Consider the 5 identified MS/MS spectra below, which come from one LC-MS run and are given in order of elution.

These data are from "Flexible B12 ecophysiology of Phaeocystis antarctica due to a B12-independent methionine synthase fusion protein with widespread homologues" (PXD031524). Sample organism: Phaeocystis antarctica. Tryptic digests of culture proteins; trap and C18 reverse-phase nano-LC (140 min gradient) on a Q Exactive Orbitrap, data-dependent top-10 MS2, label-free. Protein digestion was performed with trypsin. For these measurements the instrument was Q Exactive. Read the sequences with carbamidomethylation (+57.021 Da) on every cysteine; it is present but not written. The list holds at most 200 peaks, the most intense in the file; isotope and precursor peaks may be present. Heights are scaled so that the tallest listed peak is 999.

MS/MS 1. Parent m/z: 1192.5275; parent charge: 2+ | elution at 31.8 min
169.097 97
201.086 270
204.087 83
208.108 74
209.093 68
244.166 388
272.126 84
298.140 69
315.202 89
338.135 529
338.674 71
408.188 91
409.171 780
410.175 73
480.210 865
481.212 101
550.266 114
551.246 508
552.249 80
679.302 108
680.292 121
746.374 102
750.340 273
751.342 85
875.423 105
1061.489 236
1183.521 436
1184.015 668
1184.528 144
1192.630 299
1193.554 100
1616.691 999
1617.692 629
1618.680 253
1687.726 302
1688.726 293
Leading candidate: QPEAAAEAPAEEEADESENTAPK [0.90]
Backbone bonds with an ion: 7 of 22
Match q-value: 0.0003
Species: Phaeocystis antarctica
Neutral mass: 2383.040 Da
Order not shown by the fragments: Q1-E7, P9-E13, A14-D15, S17-T20, P22-K23
Fragment assignments:
- internal AP, 169.097
- internal EA, 201.086
- b2-H2O, 208.108
- b2-NH3, 209.093
- y2, 244.166
- internal EAA, 272.126
- internal PEA, 298.140
- y3, 315.202
- b3-NH3, 338.135
- b4-H2O, 408.188
- b4-NH3, 409.171
- b4-NH3 13C, 410.175
- b5-NH3, 480.210
- b5-NH3 13C, 481.212
- b6-H2O, 550.266
- b6-NH3, 551.246
- b6-NH3 13C, 552.249
- b7-H2O, 679.302
- b7-NH3, 680.292
- y7, 746.374
- b8-H2O, 750.340
- b8-H2O 13C, 751.342
- y8, 875.423
- y10, 1061.489
- precursor-H2O++, 1183.521
- precursor-H2O++ 13C, 1184.015
- y15, 1616.691
- y15 13C, 1617.692
- y16, 1687.726
- y16 13C, 1688.726

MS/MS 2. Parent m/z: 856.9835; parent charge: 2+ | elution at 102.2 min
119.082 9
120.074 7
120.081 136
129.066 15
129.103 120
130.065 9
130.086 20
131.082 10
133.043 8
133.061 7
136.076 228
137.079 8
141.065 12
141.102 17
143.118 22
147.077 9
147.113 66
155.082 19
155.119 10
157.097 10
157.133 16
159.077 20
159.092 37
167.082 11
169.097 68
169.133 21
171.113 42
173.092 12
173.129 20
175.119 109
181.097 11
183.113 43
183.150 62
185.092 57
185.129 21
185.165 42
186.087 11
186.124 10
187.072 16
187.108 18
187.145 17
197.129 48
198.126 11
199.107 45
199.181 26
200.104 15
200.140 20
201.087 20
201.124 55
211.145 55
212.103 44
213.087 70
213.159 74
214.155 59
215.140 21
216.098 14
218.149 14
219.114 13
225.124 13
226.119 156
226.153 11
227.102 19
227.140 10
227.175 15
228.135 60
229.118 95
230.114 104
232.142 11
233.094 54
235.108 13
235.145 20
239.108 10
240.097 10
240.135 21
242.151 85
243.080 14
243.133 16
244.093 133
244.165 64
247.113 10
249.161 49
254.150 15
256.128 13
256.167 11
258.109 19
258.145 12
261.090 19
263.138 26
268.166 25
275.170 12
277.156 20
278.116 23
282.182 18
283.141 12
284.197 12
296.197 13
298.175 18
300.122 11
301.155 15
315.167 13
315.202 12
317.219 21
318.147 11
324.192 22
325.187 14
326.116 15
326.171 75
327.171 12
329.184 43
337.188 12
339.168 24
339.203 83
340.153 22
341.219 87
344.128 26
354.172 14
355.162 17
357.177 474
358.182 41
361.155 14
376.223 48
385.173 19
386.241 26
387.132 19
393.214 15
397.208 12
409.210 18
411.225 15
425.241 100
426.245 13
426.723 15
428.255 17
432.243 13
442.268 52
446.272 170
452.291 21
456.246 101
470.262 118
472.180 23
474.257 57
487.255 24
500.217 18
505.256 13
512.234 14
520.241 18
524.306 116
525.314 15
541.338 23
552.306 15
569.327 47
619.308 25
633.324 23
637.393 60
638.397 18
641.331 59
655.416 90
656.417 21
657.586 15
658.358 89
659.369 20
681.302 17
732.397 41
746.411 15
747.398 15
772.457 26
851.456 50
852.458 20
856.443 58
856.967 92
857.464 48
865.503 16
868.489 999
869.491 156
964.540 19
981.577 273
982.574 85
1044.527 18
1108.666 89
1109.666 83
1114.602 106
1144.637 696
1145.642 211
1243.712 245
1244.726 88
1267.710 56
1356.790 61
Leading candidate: LDQLVYLPLPDLASR [0.99]
Backbone bonds with an ion: 9 of 14
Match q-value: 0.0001
Species: Phaeocystis antarctica
Neutral mass: 1711.952 Da
Order not shown by the fragments: L1-D2, P8-L9, P10-D11, L12-S14
Fragment assignments:
- internal AS-CO, 131.082
- Y immonium, 136.076
- Y immonium 13C, 137.079
- internal AS-H2O, 141.065
- internal LA-CO, 157.133
- internal AS, 159.077
- y1, 175.119
- internal LP-CO, 183.150
- internal PD-CO, 185.092
- internal LA, 185.129
- internal LV-CO, 185.165
- a2, 201.124
- internal LP, 211.145
- internal PD, 213.087
- internal LV, 213.159
- internal QL-CO, 214.155
- internal DQ-CO, 216.098
- b2, 229.118
- internal VY-CO, 235.145
- internal QL, 242.151
- internal DQ, 244.093
- internal YL-CO, 249.161
- internal VY, 263.138
- internal YL, 277.156
- internal LPD, 326.171
- a3, 329.184
- b3-H2O, 339.168
- b3-NH3, 340.153
- internal QLV, 341.219
- b3, 357.177
- b3 13C, 358.182
- internal LVY, 376.223
- internal PDLA, 397.208
- a4, 442.268
- y4, 446.272
- internal DQLV, 456.246
- b4, 470.262
- a5, 541.338
- b5-NH3, 552.306
- b5, 569.327
- y6-NH3, 641.331
- y6, 658.358
- b6, 732.397
- y8-NH3, 851.456
- y8-NH3 13C, 852.458
- y8, 868.489
- y8 13C, 869.491
- y9-NH3, 964.540
- y9, 981.577
- y9 13C, 982.574
- y10, 1144.637
- y10 13C, 1145.642
- y11, 1243.712
- y11 13C, 1244.726
- b11, 1267.710
- y12, 1356.790

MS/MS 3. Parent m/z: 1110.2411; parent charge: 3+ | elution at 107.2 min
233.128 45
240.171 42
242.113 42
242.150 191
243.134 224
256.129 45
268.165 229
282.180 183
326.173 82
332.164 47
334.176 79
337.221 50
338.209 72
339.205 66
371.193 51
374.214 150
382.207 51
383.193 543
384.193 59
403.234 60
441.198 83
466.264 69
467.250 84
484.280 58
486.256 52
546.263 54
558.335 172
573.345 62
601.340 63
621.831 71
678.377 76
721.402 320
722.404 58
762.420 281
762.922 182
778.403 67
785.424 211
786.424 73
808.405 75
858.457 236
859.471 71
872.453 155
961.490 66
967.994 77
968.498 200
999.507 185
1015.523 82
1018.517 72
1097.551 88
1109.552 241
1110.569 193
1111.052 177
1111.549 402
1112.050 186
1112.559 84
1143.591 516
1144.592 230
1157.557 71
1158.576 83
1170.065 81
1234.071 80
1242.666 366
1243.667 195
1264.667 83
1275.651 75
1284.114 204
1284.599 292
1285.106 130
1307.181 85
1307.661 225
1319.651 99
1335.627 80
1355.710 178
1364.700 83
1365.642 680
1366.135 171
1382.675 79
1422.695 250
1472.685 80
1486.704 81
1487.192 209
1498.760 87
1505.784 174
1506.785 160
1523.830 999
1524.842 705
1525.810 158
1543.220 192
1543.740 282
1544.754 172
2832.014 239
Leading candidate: GIYPAVDPLDSTSTM[Oxidation]LQPAIVGEVHYAIAQR [0.90]
Backbone bonds with an ion: 11 of 30
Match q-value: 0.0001
Species: Phaeocystis antarctica
Neutral mass: 3327.701 Da
Order not shown by the fragments: G1-Y3, P4-V6, P8-Q17, P18-A19, G22-V24, A27-I28, A29-R31
Fragment assignments:
- internal PAV, 268.165
- internal PAI, 282.180
- internal DPL, 326.173
- b3, 334.176
- internal LQP, 339.205
- y3, 374.214
- internal PAVD, 383.193
- internal PAVD 13C, 384.193
- internal DPLD, 441.198
- y5, 558.335
- b6, 601.340
- y11++, 621.831
- y12++, 678.377
- y6, 721.402
- y6 13C, 722.404
- y14++, 762.420
- y14++ 13C, 762.922
- y7, 858.457
- y10, 1143.591
- y10 13C, 1144.592
- y11, 1242.666
- y11 13C, 1243.667
- y24++, 1307.181
- y25++, 1364.700
- y14, 1523.830
- y14 13C, 1524.842

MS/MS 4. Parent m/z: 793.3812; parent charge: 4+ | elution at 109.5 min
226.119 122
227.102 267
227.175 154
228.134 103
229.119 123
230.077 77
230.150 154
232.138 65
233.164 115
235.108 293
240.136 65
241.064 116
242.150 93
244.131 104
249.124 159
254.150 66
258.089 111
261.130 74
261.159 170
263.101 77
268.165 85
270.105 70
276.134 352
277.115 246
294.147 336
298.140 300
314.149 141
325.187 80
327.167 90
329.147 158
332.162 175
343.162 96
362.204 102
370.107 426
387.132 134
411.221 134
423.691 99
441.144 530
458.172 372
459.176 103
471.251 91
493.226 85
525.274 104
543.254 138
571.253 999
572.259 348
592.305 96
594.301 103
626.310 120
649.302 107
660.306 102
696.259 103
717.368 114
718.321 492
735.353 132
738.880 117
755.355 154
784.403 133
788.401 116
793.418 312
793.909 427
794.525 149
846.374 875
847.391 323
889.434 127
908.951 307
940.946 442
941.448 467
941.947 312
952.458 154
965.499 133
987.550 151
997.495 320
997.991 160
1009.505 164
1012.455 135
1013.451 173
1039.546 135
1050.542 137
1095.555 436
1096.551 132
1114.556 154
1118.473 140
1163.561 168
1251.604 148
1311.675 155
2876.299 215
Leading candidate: CPEALFQPSFLGMEAAGIHELTYNSIM[Oxidation]K [0.85]; alternatively something unlisted [0.15]
Backbone bonds with an ion: 11 of 27
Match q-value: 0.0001
Species: Phaeocystis antarctica
Neutral mass: 3169.496 Da
Order not shown by the fragments: C1-P2, P8-F10, G12-I18, E20-I26, M27-K28
Fragment assignments:
- y2-CH4SO, 230.150
- internal AGI, 242.150
- b2, 258.089
- y2, 294.147
- internal PEA, 298.140
- internal PSF-H2O, 314.149
- internal EAAG, 329.147
- internal PSF, 332.162
- b3, 387.132
- internal PEAL, 411.221
- b4, 458.172
- b4 13C, 459.176
- b5, 571.253
- b5 13C, 572.259
- y10++, 626.310
- b6, 718.321
- b7, 846.374
- y17-CH4SO++, 908.951
- y17++, 940.946
- y17++ 13C, 941.448
- y17++ 13C2, 941.947
- y18++, 997.495
- y18++ 13C, 997.991
- b9-H2O, 1012.455
- b9-NH3, 1013.451
- y9-CH4SO, 1050.542
- y9, 1114.556
- y10, 1251.604

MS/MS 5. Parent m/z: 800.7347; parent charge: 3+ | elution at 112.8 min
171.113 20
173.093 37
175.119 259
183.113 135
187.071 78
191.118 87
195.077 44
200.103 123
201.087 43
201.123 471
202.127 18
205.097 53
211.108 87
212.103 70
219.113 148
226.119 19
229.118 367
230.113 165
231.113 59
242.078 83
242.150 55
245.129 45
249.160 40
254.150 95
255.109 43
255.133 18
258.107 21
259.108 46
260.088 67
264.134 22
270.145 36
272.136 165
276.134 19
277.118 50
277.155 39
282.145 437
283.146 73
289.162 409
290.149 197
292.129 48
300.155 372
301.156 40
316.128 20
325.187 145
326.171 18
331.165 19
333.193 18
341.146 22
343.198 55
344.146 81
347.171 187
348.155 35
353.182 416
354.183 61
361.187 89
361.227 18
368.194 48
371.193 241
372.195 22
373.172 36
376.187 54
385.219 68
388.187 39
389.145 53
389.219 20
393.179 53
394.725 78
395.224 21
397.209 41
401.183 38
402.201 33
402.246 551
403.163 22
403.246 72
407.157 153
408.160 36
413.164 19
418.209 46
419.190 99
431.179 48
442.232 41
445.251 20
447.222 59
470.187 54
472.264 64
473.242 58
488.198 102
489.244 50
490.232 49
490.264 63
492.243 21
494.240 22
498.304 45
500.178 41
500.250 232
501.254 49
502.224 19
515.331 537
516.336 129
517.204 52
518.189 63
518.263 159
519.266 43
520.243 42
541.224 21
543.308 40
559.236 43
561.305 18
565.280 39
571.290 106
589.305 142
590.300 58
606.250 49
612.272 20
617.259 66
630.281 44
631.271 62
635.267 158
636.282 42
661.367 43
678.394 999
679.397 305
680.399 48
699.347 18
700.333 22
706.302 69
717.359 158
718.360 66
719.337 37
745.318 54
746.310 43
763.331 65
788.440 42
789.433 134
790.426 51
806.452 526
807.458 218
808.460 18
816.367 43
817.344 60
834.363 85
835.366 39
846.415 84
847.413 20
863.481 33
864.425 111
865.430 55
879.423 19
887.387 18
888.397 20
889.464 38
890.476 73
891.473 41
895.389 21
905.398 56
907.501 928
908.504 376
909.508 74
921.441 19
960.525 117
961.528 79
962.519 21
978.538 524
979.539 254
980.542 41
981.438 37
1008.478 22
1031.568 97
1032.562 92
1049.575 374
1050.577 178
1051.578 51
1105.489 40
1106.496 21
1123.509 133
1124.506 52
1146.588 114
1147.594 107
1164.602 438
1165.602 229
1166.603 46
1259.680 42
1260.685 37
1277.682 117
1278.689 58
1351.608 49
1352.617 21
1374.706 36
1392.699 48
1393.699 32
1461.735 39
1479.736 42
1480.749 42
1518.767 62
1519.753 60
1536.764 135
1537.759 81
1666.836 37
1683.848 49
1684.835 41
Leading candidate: EVAAFAQFGSDLDAATQYLLNR [0.99]
Backbone bonds with an ion: 19 of 21
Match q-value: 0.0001
Species: Phaeocystis antarctica
Neutral mass: 2399.182 Da
Order not shown by the fragments: E1-V2, A6-Q7
Fragment assignments:
- internal VA, 171.113
- internal AT, 173.093
- y1, 175.119
- internal DA, 187.071
- internal AF-CO, 191.118
- internal AQ, 200.103
- a2, 201.123
- a2 13C, 202.127
- internal FG, 205.097
- b2-H2O, 211.108
- internal TQ-H2O, 212.103
- internal AF, 219.113
- b2, 229.118
- internal TQ, 230.113
- internal TQ 13C, 231.113
- internal GSD-H2O, 242.078
- internal VAA, 242.150
- internal YL-CO, 249.160
- internal DAA, 258.107
- internal GSD, 260.088
- internal QY-CO, 264.134
- y2-NH3, 272.136
- internal QF, 276.134
- internal YL, 277.155
- b3-H2O, 282.145
- b3-H2O 13C, 283.146
- y2, 289.162
- internal AAF, 290.149
- internal QY, 292.129
- b3, 300.155
- b3 13C, 301.156
- a4, 343.198
- internal DLD, 344.146
- internal FAQ, 347.171
- b4-H2O, 353.182
- b4-H2O 13C, 354.183
- internal AAFA, 361.187
- b4, 371.193
- b4 13C, 372.195
- internal GSDL, 373.172
- y3-NH3, 385.219
- internal VAAF, 389.219
- internal TQY, 393.179
- y3, 402.246
- y3 13C, 403.246
- internal FGSD, 407.157
- internal FGSD 13C, 408.160
- internal AFAQ, 418.209
- internal SDLD, 431.179
- y7-H2O++, 445.251
- a5, 490.264
- internal FAQF, 494.240
- y4-NH3, 498.304
- b5-H2O, 500.250
- b5-H2O 13C, 501.254
- y4, 515.331
- y4 13C, 516.336
- b5, 518.263
- b5 13C, 519.266
- b6-H2O, 571.290
- y5-NH3, 661.367
- y5, 678.394
- y5 13C, 679.397
- y5 13C2, 680.399
- b7-H2O, 699.347
- b7-NH3, 700.333
- b7, 717.359
- b7 13C, 718.360
- y6-NH3, 789.433
- y6, 806.452
- y6 13C, 807.458
- y6 13C2, 808.460
- b8-H2O, 846.415
- b8-H2O 13C, 847.413
- b8, 864.425
- b8 13C, 865.430
- y7-NH3, 890.476
- y7-NH3 13C, 891.473
- y7, 907.501
- y7 13C, 908.504
- y7 13C2, 909.508
- b9, 921.441
- y8-H2O, 960.525
- y8-H2O 13C, 961.528
- y8, 978.538
- y8 13C, 979.539
- y8 13C2, 980.542
- b10, 1008.478
- y9-H2O, 1031.568
- y9, 1049.575
- y9 13C, 1050.577
- y9 13C2, 1051.578
- b11-H2O, 1105.489
- b11-H2O 13C, 1106.496
- b11, 1123.509
- b11 13C, 1124.506
- y10-H2O, 1146.588
- y10-H2O 13C, 1147.594
- y10, 1164.602
- y10 13C, 1165.602
- y10 13C2, 1166.603
- y11-H2O, 1259.680
- y11-H2O 13C, 1260.685
- y11, 1277.682
- y11 13C, 1278.689
- b13, 1351.608
- b13 13C, 1352.617
- y12-H2O, 1374.706
- y13-H2O, 1461.735
- y13, 1479.736
- y13 13C, 1480.749
- y14-H2O, 1518.767
- y14, 1536.764
- y14 13C, 1537.759
- y15, 1683.848